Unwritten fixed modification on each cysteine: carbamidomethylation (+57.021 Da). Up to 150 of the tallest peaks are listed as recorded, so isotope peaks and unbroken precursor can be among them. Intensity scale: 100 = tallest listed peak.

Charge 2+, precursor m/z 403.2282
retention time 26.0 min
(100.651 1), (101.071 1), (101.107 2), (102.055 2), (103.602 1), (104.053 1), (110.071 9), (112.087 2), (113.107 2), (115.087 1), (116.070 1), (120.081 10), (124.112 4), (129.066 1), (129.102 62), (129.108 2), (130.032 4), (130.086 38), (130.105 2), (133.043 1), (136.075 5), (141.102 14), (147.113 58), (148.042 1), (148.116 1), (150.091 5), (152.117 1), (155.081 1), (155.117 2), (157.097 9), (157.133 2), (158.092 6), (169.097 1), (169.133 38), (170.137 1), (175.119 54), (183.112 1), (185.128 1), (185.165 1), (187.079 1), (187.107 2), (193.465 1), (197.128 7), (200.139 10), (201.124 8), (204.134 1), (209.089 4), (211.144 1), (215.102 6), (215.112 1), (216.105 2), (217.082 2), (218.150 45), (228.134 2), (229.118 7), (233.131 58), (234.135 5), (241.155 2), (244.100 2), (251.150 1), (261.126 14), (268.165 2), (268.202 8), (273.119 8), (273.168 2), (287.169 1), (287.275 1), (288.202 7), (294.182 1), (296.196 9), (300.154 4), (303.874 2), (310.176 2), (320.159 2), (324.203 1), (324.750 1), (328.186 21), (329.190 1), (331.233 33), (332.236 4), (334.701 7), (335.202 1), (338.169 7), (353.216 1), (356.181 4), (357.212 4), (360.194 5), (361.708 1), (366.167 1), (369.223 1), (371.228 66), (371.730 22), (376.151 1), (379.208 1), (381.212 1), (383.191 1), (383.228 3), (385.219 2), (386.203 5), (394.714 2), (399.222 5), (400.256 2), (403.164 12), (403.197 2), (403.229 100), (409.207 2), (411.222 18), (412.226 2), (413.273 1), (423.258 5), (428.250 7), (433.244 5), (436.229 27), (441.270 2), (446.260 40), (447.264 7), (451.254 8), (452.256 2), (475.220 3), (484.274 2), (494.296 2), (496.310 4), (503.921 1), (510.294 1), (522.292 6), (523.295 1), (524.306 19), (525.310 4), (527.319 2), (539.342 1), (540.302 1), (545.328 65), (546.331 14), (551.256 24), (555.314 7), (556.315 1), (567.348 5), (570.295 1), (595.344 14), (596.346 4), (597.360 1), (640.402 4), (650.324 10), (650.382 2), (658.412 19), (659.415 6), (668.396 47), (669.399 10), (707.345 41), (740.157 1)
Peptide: M[Oxidation]LVDLAK
P(correct): 0.99
Modified residues: oxidation on M1
Share of listed intensity explained: 60%
Protein match: Glucose-6-phosphate isomerase (GPI, P06744)
Protein positions: 67-73
Protein's organism: Homo sapiens
Observed mass: 804.442 Da
Residues the ladder does not order: none
Annotation:
  147.113 y1
  218.150 y2
  331.233 y3
  446.260 y4
  545.328 y5
  273.168 y5^2
  658.412 y6
  261.126 b2
  360.194 b3
  475.220 b4
  129.102 y1-H2O
  130.086 y1-NH3
  200.139 y2-H2O
  201.124 y2-NH3
  428.250 y4-H2O
  527.319 y5-H2O
  640.402 y6-H2O
  197.128 b2-CH4SO
  296.196 b3-CH4SO
  411.222 b4-CH4SO
  524.306 b5-CH4SO
  570.295 b5-H2O
  595.344 b6-CH4SO
  233.131 a2
  371.228 precursor-CH4SO^2
  394.714 precursor-NH3^2
  403.229 precursor^2
  300.154 DLA internal
  328.186 LVD internal
  399.222 VDLA internal
  441.270 LVDL internal
  101.107 imm. K
  104.053 imm. M
  148.116 y1+i
  234.135 a2+i
  329.190 LVD internal+i
  332.236 y3+i
  371.730 precursor-CH4SO^2+i
  412.226 b4-CH4SO+i
  447.264 y4+i
  525.310 b5-CH4SO+i
  546.331 y5+i
  596.346 b6-CH4SO+i
  659.415 y6+i

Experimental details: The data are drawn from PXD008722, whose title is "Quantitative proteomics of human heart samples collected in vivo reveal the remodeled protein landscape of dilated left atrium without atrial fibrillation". The material is from Homo sapiens. Sample details: material: right atrium biopsy; clinical group: mitral valve regurgitation; fraction: 4. The protein sample was treated with trypsin for digestion. Note that the data were acquired on Q Exactive with HCD fragmentation.